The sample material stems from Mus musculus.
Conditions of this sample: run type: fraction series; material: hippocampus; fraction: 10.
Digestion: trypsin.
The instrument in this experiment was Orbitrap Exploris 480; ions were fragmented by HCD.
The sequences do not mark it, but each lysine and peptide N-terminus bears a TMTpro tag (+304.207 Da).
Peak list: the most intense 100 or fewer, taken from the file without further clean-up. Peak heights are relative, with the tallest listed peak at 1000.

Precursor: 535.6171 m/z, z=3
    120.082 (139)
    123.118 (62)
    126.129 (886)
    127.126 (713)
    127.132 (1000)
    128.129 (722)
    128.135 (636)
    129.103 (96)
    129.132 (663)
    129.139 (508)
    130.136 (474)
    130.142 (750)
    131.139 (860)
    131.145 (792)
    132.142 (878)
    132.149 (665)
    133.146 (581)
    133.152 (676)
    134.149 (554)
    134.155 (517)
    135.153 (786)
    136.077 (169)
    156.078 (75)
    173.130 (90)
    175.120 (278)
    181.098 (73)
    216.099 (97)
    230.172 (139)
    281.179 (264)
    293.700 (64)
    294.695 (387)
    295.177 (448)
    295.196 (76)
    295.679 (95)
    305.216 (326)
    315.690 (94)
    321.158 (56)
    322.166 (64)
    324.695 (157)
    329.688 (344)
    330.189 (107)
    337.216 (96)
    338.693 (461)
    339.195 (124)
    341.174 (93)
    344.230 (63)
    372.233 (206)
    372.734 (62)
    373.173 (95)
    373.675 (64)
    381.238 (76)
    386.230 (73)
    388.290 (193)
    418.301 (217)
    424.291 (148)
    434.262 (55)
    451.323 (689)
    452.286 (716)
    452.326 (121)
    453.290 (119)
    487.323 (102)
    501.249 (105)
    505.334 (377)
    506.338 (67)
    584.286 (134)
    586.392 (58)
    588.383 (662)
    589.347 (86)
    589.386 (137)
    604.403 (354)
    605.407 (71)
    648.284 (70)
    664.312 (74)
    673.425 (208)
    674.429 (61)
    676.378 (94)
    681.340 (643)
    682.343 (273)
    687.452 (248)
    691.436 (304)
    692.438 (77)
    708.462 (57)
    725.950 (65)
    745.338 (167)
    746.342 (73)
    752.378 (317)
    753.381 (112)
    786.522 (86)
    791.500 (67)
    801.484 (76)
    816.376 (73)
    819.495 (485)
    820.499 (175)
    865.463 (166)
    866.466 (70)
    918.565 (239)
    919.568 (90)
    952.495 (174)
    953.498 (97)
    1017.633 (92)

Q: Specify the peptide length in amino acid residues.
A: Length: 10 residues.

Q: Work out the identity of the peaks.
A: 175.12 is y1+ +R | 501.25 is y3+ +YY | 648.28 is y4+ +M[Oxidation] | 745.34 is y5+ +P | 373.17 is y5++ | 816.38 is y6+ +A | 452.29 is b1+ +F | 589.35 is b2+ +H | 295.18 is b2++ | 676.38 is b3+ +S | 338.69 is b3++ | 321.16 is y2-NH3+ | 584.29 is y4-CH4SO+ | 681.34 is y5-CH4SO+ | 341.17 is y5-CH4SO++ | 752.38 is y6-CH4SO+ | 865.46 is y7-CH4SO+ | 952.50 is y8-CH4SO+ | 329.69 is b3-H2O++ | 386.23 is b4-H2O++ | 424.29 is a1+ | 120.08 is immonium F | 136.08 is immonium Y | 305.22 is cleaved tag | 126.13 is reporter | 127.13 is reporter | 127.13 is reporter | 128.13 is reporter | 128.14 is reporter | 129.13 is reporter | 129.14 is reporter | 130.14 is reporter | 130.14 is reporter | 131.14 is reporter | 131.15 is reporter | 132.14 is reporter | 132.15 is reporter | 133.15 is reporter | 133.15 is reporter | 134.15 is reporter | 134.16 is reporter | 135.15 is reporter | 295.68 is b2++ M+1 | 330.19 is b3-H2O++ M+1 | 339.20 is b3++ M+1 | 373.68 is y5++ M+1 | 453.29 is b1+ M+1 | 682.34 is y5-CH4SO+ M+1 | 746.34 is y5+ M+1 | 753.38 is y6-CH4SO+ M+1 | 866.47 is y7-CH4SO+ M+1 | 953.50 is y8-CH4SO+ M+1

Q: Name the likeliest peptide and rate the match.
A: {"FHSLAPM[Oxidation]YYR": "99%"}

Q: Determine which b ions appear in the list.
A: b1, b2 and b3.

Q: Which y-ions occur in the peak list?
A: y1, y3, y4, y5 and y6.